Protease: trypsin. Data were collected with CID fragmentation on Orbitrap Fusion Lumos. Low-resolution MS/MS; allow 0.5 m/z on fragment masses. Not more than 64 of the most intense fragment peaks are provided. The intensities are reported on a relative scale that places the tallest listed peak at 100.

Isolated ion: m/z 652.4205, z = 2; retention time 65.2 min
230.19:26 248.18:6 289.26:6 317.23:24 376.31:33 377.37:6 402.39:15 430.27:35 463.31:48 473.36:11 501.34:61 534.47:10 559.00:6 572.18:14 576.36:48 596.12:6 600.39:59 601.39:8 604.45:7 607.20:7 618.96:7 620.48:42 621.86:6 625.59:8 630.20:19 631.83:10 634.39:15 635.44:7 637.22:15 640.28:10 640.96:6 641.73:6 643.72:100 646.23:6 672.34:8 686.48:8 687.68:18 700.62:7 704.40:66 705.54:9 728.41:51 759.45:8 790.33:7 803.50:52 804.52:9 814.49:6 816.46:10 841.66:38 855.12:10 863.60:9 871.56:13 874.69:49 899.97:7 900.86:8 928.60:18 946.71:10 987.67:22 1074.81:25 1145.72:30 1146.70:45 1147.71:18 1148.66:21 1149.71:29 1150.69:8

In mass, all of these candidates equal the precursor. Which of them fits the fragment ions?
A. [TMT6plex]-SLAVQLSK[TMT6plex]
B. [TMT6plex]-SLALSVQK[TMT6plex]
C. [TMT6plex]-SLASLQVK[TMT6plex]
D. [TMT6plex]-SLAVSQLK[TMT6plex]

Choice A ([TMT6plex]-SLAVQLSK[TMT6plex]). b and y ions matched in the spectrum: 15 for A, 9 for B, 9 for C and 12 for D.

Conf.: very strong
Labelled peaks: 289.26: a1, 317.23: b1, 376.31: y1, 377.37: y1 M+1, 402.39: a2 or y5 2+, 430.27: b2, 463.31: y2, 473.36: a3, 501.34: b3, 576.36: y3, 600.39: b4, 601.39: b4 M+1, 643.72: parent-H2O 2+, 686.48: y4-H2O, 704.40: y4, 705.54: y4 M+1, 728.41: b5, 803.50: y5, 804.52: y5 M+1, 841.66: b6, 874.69: y6, 928.60: b7, 987.67: y7